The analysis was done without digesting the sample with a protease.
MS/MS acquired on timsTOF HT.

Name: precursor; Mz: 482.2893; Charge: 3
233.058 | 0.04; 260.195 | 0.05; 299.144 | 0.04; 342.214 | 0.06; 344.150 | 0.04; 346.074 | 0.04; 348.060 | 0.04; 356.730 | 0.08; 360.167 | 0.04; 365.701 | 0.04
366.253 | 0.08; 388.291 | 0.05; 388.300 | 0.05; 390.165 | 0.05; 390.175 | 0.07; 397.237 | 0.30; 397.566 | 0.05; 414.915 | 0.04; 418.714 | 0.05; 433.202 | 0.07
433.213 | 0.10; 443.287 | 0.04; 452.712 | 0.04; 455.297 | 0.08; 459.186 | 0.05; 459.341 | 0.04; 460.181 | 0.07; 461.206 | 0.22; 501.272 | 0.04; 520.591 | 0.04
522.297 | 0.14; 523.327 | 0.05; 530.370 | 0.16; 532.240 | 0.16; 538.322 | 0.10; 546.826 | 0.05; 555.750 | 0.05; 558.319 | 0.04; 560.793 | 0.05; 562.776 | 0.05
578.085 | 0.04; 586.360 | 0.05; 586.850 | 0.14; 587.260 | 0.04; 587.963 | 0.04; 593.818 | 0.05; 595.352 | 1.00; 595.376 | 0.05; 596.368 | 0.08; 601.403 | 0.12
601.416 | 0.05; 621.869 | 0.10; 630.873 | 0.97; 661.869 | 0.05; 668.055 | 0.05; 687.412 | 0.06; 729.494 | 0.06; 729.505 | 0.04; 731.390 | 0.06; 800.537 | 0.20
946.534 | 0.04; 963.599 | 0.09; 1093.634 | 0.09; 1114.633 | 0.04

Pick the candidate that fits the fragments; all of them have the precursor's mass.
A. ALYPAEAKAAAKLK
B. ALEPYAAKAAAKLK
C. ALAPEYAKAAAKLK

Answer: C

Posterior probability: 99%
Marked peaks: 260.20 (y2); 342.21 (AKAA internal); 388.29 (y3); 390.17 (PEY internal); 397.24 (y11+++); 461.21 (APEY internal); 530.37 (y5); 538.32 (y10-NH3++); 546.83 (y10++); 595.35 (y11++); 601.40 (y6); 621.87 (y12-H2O++); 630.87 (y12++); 687.41 (y13++); 729.49 (y7); 800.54 (y8); 963.60 (y9)